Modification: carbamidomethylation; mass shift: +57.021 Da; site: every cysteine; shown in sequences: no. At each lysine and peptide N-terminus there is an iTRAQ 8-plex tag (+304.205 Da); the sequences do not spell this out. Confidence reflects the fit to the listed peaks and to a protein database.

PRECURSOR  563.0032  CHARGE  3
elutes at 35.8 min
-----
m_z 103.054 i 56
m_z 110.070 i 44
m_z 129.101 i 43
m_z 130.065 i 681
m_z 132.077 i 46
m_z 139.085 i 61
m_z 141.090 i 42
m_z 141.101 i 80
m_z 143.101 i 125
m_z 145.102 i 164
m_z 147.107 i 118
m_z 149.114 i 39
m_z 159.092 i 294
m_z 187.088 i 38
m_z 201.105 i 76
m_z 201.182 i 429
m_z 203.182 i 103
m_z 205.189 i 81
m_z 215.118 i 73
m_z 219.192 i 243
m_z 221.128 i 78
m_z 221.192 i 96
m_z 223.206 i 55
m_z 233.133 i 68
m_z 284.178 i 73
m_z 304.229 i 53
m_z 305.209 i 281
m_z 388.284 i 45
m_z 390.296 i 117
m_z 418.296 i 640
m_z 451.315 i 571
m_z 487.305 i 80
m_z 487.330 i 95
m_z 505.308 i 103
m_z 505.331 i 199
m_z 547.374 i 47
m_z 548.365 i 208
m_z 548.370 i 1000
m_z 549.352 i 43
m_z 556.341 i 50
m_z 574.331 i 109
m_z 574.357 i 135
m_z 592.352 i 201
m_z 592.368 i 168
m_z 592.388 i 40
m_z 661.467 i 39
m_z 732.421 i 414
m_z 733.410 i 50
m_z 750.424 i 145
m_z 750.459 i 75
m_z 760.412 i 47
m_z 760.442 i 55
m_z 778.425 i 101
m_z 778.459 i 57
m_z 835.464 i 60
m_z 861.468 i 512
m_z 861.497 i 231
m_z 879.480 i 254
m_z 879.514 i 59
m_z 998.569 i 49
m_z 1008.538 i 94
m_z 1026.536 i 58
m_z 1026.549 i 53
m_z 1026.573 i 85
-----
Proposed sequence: ISSWTFLPK
Confidence: firm
Competing matches: none
Mods: only the fixed ones
Formula: C67[13C]14H127N17[15N]2O19
Monoisotopic mass: 1685.9966 Da
Precursor error: -5.2 ppm
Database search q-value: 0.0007
Ion assignments:
  451.32 y1
  548.37 y2
  661.47 y3
  418.30 b1
  505.33 b2
  592.37 b3
  778.43 b4
  879.48 b5
  1026.55 b6
  574.36 b3-H2O
  760.44 b4-H2O
  861.47 b5-H2O
  1008.54 b6-H2O
  390.30 a1
  159.09 Imm-W
  305.21 intact tag

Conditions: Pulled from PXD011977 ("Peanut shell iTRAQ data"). Sample organism: Arachis hypogaea. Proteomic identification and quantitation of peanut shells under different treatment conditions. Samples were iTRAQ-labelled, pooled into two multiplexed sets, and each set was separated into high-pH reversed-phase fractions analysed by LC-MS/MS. Experimental condition: run type: fraction series; material: shell; extract: high-pH reversed-phase peptide fraction; itraq channels: mixed treatment conditions. Enzymatic digestion was performed using trypsin. The peptides were measured on TripleTOF 5600.